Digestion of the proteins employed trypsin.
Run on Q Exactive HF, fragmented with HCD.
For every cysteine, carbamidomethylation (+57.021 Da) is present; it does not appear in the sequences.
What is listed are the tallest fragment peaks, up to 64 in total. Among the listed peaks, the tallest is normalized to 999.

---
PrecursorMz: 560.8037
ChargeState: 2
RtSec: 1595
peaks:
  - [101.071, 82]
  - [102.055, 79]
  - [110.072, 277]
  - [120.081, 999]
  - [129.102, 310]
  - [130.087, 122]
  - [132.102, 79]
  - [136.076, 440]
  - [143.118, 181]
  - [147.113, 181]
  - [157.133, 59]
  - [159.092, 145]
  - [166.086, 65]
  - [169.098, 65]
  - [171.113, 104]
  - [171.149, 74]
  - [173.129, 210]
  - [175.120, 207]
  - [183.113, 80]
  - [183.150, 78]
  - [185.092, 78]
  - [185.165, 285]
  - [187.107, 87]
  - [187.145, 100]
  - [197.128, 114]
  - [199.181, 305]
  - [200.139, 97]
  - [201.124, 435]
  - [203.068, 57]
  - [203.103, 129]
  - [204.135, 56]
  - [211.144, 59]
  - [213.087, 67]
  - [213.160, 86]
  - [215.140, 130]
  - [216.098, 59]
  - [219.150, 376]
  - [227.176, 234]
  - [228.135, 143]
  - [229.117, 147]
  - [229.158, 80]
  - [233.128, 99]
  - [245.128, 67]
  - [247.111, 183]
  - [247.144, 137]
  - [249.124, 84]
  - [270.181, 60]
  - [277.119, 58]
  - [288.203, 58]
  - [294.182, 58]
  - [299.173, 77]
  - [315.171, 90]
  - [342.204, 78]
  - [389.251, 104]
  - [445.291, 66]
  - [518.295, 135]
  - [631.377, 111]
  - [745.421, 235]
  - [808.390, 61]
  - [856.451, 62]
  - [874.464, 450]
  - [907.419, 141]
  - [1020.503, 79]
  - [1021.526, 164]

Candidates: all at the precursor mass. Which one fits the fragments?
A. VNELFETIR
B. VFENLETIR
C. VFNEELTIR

VFENLETIR, option B. Matched fragment ions of the b and y series: 5 for A, 9 for B and 7 for C.

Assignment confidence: 0.99
Fragment ions: 175.12 y1+; 288.20 y2+; 389.25 y3+; 518.30 y4+; 631.38 y5+; 745.42 y6+; 874.46 y7+; 1021.53 y8+; 247.14 b2+; 856.45 y7-H2O+; 219.15 a2+; 102.06 E immonium; 120.08 F immonium